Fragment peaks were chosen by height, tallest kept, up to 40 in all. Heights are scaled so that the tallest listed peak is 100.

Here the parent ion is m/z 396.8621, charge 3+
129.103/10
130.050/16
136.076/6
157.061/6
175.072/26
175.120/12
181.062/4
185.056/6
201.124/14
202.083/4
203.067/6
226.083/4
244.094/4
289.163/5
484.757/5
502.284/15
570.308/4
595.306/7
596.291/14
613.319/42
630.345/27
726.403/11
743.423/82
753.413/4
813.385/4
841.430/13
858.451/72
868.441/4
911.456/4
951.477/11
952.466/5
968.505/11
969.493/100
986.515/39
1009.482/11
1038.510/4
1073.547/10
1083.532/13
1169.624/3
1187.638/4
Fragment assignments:
- 175.120: y1 +R
- 289.163: y2 +N
- 502.284: y4 +GR
- 630.345: y5 +Q
- 743.423: y6 +I
- 858.451: y7 +D
- 986.515: y8 +Q
- 1073.547: y9 +S
- 203.067: b2 +DS
- 613.319: y5-NH3
- 726.403: y6-NH3
- 841.430: y7-NH3
- 968.505: y8-H2O
- 969.493: y8-NH3
- 484.757: y8-H2O++
- 185.056: b2-H2O
- 175.072: a2
- 244.094: internal-QD
Candidate sequences: {"DSQDIQGRNR": "high"}
Mods: none | Formula: C45H77N19O19 | Calculated monoisotopic mass: 1187.5643 Da | Cleavages seen: 8 of 9 | Source protein: TRAF-type zinc finger domain-containing protein 1 (TRAFD1, O14545) | Species: Homo sapiens | Neutral mass: 1187.564 Da | Order taken from the database: G7-R8

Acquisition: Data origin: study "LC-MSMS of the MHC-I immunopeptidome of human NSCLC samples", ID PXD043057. Species: Homo sapiens. Sample details: material: lung tumor tissue; clinical group: non-small cell lung carcinoma; extract: MHC class I immunoprecipitation (W6/32), eluted peptides. Undigested sample; no protease applied. Measured on orbitrap.